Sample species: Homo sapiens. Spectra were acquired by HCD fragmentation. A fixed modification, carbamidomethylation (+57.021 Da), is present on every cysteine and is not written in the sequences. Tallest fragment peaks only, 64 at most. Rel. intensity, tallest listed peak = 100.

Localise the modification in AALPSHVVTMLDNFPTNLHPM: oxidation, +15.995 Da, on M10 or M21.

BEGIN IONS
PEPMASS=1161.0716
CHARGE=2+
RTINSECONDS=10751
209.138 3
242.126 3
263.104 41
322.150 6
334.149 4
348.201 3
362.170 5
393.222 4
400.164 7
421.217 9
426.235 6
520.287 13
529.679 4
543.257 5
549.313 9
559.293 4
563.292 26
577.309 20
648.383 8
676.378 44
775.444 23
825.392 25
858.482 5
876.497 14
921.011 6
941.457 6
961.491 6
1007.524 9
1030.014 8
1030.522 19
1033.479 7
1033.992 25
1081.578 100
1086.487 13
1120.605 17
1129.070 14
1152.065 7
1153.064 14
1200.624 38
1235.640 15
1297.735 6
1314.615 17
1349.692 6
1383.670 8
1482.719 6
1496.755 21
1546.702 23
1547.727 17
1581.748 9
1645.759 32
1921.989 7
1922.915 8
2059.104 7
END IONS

Supporting ion data: y2 at 263.104, y7 at 825.392 and b14 at 1496.755. Fit: M21, not M10. The site is M21, and the peptide is written AALPSHVVTMLDNFPTNLHPM[+15.9949].

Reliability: 99%
Ion assignments: y2 = 263.104, PSH internal = 322.150, LHP internal = 348.201, y3 = 400.164, PSHV internal = 421.217, PTNL internal = 426.235, PSHVV internal = 520.287, a6 = 549.313, b6-H2O = 559.293, y5-CH4SO = 563.292, b6 = 577.309, a7 = 648.383, b7 = 676.378, b8 = 775.444, y7 = 825.392, b9-H2O = 858.482, b9 = 876.497, y16++ = 941.457, b18++ = 961.491, b10 = 1007.524, b19++ = 1030.014, b19++ iso1 = 1030.522, y18++ = 1033.479, y9 = 1086.487, b11 = 1120.605, parent-CH4SO++ = 1129.070, parent-H2O++ = 1152.065, b12 = 1235.640, y11 = 1314.615, b13 = 1349.692, b14 = 1496.755, y13 = 1546.702, y14 = 1645.759, b18 = 1921.989